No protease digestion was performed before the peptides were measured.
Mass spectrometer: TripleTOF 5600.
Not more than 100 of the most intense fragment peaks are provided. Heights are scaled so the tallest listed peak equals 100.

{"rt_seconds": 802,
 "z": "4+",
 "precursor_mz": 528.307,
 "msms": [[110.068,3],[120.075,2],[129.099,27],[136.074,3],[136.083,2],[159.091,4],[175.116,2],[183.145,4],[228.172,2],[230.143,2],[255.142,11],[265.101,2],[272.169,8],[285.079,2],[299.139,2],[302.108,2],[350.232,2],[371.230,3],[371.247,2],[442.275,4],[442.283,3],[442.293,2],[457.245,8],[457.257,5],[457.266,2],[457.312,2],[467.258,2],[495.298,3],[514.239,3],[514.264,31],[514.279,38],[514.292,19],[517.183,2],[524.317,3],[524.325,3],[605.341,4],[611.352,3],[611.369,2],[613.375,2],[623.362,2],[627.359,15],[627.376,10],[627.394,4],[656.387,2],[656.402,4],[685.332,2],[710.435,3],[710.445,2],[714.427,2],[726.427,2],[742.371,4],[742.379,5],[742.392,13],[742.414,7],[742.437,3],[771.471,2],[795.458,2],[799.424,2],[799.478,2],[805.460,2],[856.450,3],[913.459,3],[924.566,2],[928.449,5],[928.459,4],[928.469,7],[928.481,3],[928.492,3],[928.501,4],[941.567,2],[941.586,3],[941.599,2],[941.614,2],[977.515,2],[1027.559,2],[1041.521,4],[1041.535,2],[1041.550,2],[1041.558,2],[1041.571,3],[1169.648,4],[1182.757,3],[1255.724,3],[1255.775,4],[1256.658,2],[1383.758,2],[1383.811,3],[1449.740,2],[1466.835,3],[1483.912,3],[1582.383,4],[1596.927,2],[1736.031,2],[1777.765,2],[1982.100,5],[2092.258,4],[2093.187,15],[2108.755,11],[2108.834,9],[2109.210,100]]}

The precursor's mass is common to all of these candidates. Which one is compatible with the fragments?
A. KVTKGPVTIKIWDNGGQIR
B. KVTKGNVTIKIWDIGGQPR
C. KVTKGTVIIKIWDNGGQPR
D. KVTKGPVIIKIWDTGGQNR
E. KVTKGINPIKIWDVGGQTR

Answer: B

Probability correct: 0.99
Assigned peaks:
175.12	y1
272.17	y2
457.26	y4
514.28	y5
627.36	y6
742.38	y7
928.46	y8
1041.55	y9
1169.65	y10
1383.76	y12
1982.10	y18
228.17	b2
457.31	b4
941.59	b9
1182.76	b11
1483.91	b13
742.44	b13^2+
495.30	b13^3+
1596.93	b14
255.14	y2-17
611.35	b6-17
710.44	b7-17
924.57	b9-17
1466.84	b13-17
159.09	immonium W